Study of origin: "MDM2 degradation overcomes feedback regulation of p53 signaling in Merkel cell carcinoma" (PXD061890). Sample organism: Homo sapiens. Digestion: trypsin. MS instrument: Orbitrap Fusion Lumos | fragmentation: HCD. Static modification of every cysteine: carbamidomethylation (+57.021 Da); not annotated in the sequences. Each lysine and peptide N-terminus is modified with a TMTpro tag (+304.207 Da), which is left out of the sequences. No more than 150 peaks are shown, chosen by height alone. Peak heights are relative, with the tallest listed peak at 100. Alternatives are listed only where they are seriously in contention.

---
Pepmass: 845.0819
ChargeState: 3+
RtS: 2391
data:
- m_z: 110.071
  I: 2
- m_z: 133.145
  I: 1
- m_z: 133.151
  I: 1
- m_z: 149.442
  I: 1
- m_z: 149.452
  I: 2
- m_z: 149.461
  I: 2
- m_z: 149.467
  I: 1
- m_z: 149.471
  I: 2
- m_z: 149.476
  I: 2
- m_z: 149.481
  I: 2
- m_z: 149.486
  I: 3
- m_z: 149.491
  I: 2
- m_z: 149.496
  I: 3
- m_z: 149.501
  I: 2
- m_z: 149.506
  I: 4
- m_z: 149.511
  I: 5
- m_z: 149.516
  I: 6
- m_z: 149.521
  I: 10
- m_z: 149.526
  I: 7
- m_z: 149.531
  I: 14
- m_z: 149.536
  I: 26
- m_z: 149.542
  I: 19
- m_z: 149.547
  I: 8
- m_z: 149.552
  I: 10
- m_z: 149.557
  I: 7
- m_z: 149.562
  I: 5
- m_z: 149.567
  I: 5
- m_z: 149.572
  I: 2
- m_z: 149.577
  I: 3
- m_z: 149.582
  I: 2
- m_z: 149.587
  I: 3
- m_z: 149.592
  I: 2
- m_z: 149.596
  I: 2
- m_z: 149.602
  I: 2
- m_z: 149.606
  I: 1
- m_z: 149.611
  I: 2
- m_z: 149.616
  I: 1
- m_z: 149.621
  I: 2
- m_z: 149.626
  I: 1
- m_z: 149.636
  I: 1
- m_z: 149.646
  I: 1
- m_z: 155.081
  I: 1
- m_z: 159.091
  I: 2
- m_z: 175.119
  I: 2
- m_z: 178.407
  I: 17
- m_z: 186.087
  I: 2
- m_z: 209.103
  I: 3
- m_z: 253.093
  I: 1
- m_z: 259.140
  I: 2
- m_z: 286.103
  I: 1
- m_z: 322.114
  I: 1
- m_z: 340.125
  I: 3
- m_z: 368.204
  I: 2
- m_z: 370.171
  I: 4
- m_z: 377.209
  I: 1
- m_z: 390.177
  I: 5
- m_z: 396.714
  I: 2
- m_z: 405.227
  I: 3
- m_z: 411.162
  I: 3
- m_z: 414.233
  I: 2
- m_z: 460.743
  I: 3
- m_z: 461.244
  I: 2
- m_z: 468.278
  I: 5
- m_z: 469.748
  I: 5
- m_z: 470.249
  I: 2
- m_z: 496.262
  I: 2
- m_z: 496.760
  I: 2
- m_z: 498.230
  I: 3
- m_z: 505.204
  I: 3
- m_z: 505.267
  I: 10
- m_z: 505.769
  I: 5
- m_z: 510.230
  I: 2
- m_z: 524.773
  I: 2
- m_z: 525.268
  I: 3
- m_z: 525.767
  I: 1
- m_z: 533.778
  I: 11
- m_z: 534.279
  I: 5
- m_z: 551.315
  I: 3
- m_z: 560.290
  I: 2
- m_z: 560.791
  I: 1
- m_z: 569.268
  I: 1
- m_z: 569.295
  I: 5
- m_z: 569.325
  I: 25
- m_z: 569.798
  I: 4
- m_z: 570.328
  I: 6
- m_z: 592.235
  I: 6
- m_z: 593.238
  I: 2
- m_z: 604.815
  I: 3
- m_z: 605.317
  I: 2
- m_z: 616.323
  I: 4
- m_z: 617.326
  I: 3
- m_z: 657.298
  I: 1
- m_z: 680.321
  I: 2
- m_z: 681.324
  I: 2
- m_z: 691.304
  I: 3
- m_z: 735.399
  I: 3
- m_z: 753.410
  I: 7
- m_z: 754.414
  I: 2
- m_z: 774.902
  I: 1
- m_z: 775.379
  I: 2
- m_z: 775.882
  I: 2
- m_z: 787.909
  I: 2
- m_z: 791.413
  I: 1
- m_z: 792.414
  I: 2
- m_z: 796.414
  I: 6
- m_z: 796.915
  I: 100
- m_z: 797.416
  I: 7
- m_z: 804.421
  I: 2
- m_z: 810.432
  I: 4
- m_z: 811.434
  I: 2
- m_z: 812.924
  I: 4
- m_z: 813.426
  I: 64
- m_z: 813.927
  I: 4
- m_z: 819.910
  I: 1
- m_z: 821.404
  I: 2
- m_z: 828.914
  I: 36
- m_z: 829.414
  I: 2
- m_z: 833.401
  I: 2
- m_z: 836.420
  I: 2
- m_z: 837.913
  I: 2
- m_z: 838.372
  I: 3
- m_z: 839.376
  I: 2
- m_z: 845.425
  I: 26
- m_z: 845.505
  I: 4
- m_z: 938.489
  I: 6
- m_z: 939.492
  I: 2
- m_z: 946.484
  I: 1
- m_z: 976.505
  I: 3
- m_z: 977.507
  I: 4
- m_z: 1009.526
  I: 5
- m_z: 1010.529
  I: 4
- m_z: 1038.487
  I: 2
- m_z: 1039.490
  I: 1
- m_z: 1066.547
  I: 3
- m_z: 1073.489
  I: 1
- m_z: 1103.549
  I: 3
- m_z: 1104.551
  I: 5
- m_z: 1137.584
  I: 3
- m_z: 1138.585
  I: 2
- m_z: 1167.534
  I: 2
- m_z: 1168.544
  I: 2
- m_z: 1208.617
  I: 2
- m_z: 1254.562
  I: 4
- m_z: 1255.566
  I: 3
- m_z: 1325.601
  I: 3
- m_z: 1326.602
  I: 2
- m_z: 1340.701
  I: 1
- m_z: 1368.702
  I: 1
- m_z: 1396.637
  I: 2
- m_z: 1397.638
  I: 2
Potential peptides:
1) YTPSGQAGAAASESLFVSN(deam)HAY, almost certain, 99%
PTMs: deamidation on N19
Calculated mass: 2532.2093 Da
Error: +5.7 ppm
Intensity explained: 18%
Bond coverage: 17 of 21
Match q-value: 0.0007
Source protein: Fructose-bisphosphate aldolase A (ALDOA, P04075)
Residues: 343-364
Neutral mass: 2532.224 Da
Fragment matches: 569.325 b2, 753.410 b4, 592.235 y5, 938.489 b6, 570.328 b2+i, 468.278 b1, 390.177 y3, 1009.526 b7, 1010.529 b7+i, 810.432 b5, 1254.562 y11, 838.372 y7, 1255.566 y11+i, 691.304 y6, 551.315 b2-H2O, 1325.601 y12, 735.399 b4-H2O, 505.204 y4, 1137.584 b9, 1066.547 b8, 1168.544 y10+i, 1038.487 y9, 1326.602 y12+i, 939.492 b6+i, 1208.617 b10, 839.376 y7+i, 1167.534 y10, 754.414 b4+i, 110.071 imm. H, 811.434 b5+i, 792.414 b5-H2O, 1138.585 b9+i, 1397.638 y13+i, 593.238 y5+i, 1396.637 y13, 1039.490 y9+i, 133.151 reporter, 133.145 reporter